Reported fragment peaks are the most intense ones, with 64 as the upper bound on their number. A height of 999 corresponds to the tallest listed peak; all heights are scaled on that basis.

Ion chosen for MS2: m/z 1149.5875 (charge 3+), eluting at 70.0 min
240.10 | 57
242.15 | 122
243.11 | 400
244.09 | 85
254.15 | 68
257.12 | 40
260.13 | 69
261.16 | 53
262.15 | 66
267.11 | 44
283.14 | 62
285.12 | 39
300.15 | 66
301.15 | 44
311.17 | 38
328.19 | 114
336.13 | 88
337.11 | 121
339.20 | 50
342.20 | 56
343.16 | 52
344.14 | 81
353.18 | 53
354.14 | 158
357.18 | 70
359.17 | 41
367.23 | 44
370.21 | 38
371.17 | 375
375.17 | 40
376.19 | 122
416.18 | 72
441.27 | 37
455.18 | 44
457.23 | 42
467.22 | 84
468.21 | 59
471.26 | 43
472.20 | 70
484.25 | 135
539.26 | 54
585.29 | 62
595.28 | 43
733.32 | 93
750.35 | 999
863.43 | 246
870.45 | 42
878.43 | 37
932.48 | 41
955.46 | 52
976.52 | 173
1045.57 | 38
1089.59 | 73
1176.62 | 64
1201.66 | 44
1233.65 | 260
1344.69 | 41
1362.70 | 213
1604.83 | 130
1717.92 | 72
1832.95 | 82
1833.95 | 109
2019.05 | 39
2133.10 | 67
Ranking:
  NQQLQDLDLFVNSVDLK(+114.03)EGSLLLPNYNSR (0.45)
  NQQLQDLDIFVNSVDIK(+114.03)EGSLLLPNYNSR (0.45)
Peak annotations, taking the likeliest candidate: 242.15 int QL | 243.11 b2+ | 244.09 int QD | 257.12 int QQ | 261.16 int LF | 262.15 y2+ | 283.14 int VNS-H2O | 301.15 int VNS | 328.19 int VDL | 342.20 int LDL | 344.14 int DLD | 354.14 b3-NH3+ | 357.18 int LQD | 359.17 y3-NH3+ | 370.21 int QQL | 371.17 b3+ | 375.17 int PNY | 376.19 y3+ | 416.18 int NSVD | 467.22 b4-NH3+ | 472.20 int QDLD | 484.25 b4+ | 539.26 y4+ | 595.28 b5-NH3+ | 733.32 y6-NH3+ | 750.35 y6+ | 863.43 y7+ | 955.46 b8+ | 976.52 y8+ | 1089.59 y9+ | 1176.62 y10+ | 1233.65 y11+ | 1344.69 y12-H2O+ | 1362.70 y12+ | 1604.83 y13+ | 1717.92 y14+ | 1832.95 y15+ | 1833.95 y15+ 13C | 2019.05 y17+ | 2133.10 y18+

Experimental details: The sample was digested using trypsin. These are HCD spectra.